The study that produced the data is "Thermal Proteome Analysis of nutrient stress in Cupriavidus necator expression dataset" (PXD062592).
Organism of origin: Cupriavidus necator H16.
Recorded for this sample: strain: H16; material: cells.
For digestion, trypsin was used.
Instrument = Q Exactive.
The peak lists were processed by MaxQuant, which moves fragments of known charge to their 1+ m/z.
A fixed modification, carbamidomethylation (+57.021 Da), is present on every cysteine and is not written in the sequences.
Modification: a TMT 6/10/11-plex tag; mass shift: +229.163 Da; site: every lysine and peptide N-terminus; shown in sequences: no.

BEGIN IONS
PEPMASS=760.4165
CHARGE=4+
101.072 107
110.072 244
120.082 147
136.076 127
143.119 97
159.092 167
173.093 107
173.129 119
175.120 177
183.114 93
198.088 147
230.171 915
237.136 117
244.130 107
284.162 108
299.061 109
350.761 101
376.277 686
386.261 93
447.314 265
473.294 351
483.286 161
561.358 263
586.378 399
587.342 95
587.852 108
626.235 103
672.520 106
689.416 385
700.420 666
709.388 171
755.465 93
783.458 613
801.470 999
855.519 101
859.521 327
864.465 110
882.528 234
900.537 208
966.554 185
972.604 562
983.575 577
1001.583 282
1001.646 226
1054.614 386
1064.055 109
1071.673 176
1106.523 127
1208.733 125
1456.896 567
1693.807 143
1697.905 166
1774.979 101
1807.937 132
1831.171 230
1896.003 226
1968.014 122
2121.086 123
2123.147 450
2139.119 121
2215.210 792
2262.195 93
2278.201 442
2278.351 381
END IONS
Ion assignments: 101.072 [immonium Q]; 110.072 [immonium H]; 173.093 [int AT]; 230.171 [tag ion]; 237.136 [int VH]; 244.130 [int TAA]; 376.277 [y1]; 447.314 [y2]; 473.294 [b3]; 561.358 [y3]; 586.378 [b4]; 689.416 [y5]; 700.420 [b5]; 783.458 [b6-H2O]; 801.470 [b6]; 859.521 [y7]; 882.528 [b7-H2O]; 900.537 [b7]; 972.604 [y8]; 983.575 [b8-H2O]; 1001.583 [b8]; 1054.614 [b9-H2O]; 1071.673 [y9]; 1208.733 [y10]; 1807.937 [y16-NH3]; 1896.003 [y17]; 2139.119 [y20]; 2262.195 [b21-NH3]
Possible sequences:
* AATLNTVTAAAQCGGDVHVLVAGANAK - near certain, 99%
Intensity explained: 59%
Bonds covered: 15 of 26
Observed mass: 3037.637 Da
Order taken from the database: A1-T3, A11-V17, V21-A22, G23-A24